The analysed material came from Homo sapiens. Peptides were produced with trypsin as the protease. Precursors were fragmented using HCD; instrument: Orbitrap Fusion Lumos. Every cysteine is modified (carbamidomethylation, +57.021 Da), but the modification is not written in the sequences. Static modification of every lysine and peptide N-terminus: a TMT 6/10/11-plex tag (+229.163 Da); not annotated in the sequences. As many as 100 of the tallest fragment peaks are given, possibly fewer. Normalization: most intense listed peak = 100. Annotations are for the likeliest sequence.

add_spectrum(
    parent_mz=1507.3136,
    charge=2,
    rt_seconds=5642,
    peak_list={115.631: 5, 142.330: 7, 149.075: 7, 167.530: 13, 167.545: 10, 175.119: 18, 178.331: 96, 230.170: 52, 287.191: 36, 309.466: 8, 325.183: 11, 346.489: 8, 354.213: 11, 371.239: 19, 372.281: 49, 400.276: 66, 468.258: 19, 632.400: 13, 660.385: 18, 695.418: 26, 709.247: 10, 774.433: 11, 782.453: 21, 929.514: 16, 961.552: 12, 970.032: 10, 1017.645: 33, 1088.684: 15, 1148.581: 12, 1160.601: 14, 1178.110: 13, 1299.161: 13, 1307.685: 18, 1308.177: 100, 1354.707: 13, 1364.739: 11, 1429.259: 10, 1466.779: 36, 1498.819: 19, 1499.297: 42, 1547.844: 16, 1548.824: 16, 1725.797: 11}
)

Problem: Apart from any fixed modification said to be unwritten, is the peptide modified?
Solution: No modifications to list.

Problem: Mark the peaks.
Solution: 400.276: b2; 230.170: intact tag; 372.281: a2; 287.191: b1; 1466.779: y12; 1017.645: b5; 695.418: y6; 782.453: y7; 468.258: y4-NH3; 371.239: y3; 1307.685: y20^2; 660.385: b4; 175.119: y1; 929.514: y8; 1547.844: b10; 1088.684: b6; 1299.161: y20-NH3^2; 632.400: a4; 354.213: y3-NH3

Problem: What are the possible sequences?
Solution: GLPYKATENDIYNFFSPLNPVR
Assignment confidence: 99%

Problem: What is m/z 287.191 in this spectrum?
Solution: The peak at m/z 287.191 comes from b1, that is, the first residue (G), charge 1+.

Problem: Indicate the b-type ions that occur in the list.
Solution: b1, b2, b4, b5, b6 and b10.

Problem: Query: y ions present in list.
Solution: y1, y3, y6, y7, y8, y12 and y20.

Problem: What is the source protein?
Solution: Heterogeneous nuclear ribonucleoprotein F (HNRNPF, P52597), residues 295 to 316.